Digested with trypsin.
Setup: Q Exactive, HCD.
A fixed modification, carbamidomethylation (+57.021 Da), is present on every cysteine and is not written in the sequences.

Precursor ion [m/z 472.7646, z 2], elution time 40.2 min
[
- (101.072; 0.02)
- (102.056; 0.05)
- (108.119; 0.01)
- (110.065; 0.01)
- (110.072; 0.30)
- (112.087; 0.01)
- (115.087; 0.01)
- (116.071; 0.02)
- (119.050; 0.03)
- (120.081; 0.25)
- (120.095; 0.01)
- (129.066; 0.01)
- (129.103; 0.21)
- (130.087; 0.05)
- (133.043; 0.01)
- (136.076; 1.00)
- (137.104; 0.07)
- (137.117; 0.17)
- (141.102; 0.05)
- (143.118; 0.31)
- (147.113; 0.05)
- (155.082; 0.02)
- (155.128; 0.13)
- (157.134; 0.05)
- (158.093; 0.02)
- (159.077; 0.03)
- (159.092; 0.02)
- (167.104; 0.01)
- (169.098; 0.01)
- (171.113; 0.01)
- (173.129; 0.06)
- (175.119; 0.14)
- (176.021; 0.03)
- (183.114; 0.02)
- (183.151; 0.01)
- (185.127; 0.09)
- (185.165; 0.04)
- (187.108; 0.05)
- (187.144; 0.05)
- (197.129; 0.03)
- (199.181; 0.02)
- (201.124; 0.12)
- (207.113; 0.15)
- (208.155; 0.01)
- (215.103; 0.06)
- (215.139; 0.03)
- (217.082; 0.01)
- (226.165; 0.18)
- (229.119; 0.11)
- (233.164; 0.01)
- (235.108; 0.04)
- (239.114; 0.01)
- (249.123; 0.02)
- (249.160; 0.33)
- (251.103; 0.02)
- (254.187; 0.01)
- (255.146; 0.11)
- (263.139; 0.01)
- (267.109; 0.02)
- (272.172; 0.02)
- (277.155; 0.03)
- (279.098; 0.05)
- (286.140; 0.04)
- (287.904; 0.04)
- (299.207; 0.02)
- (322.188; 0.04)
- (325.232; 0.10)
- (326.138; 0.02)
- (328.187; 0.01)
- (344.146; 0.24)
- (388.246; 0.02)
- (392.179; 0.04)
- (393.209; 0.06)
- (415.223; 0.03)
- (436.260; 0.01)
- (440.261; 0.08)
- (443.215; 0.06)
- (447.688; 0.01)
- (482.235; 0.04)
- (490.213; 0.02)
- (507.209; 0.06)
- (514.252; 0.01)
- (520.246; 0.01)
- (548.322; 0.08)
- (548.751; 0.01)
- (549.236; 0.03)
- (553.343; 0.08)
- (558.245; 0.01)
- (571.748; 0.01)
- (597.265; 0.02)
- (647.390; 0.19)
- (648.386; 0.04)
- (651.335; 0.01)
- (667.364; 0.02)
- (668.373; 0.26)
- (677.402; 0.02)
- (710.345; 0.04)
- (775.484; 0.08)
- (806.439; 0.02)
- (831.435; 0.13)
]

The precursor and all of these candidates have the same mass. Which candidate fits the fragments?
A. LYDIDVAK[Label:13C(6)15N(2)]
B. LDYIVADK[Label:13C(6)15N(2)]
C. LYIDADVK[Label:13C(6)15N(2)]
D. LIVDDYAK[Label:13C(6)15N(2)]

Choice A (LYDIDVAK[Label:13C(6)15N(2)]).

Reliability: secure
Assignments: {"136.076": "immonium Y", "137.117": "y1-H2O", "155.128": "y1", "208.155": "y2-H2O", "226.165": "y2", "249.160": "a2", "277.155": "b2", "286.140": "int. DVA", "325.232": "y3", "328.187": "int. IDV", "344.146": "int. DID", "392.179": "b3", "440.261": "y4", "443.215": "int. DIDV", "507.209": "int. YDID", "553.343": "y5", "651.335": "y6-NH3", "668.373": "y6", "831.435": "y7"}